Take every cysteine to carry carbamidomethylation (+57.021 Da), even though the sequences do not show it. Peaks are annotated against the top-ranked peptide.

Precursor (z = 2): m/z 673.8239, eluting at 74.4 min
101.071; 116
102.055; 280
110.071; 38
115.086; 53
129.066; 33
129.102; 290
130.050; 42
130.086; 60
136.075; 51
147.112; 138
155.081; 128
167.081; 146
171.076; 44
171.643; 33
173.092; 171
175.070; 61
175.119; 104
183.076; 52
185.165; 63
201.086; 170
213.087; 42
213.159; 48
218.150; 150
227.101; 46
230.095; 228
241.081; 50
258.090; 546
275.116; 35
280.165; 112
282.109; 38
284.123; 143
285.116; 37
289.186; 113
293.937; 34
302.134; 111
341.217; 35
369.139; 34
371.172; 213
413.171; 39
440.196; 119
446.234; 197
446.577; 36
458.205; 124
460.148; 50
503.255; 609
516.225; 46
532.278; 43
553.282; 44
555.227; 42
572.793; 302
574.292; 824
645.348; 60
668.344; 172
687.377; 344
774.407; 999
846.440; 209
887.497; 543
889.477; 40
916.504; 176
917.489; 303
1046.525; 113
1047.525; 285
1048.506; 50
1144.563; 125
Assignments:
175.119 → y1
446.234 → y4
503.255 → y5
574.292 → y6
687.377 → y7
774.407 → y8
887.497 → y9
1047.525 → y10
572.793 → y11(2+)
460.148 → b4
282.109 → b3-H2O
555.227 → b5-H2O
175.070 → a2
101.071 → internal-AG-CO
129.066 → internal-AG
155.081 → internal-GP
230.095 → internal-PC-CO
258.090 → internal-PC
371.172 → internal-PCL
458.205 → internal-SPCL
Candidate peptides:
1. DSPCLSIAGPSSR, probability 0.99
PTMs: only the fixed ones
Molecular formula: C54H91N17O21S
Monoisotopic mass: 1345.6296 Da
Error: +2.7 ppm
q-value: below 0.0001
Order not shown by the fragments: D1-S2, P10-S12

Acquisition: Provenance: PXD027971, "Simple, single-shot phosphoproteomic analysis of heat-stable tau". Organisms in this study: Macaca mulatta and Rattus norvegicus. Recorded for this sample: material: dorsolateral prefrontal cortex; time: 28.6 years of age; age group: aged; extract: heat-stable fraction, total lysate (unenriched). Proteolytic enzyme: trypsin. Which instrument? Q Exactive.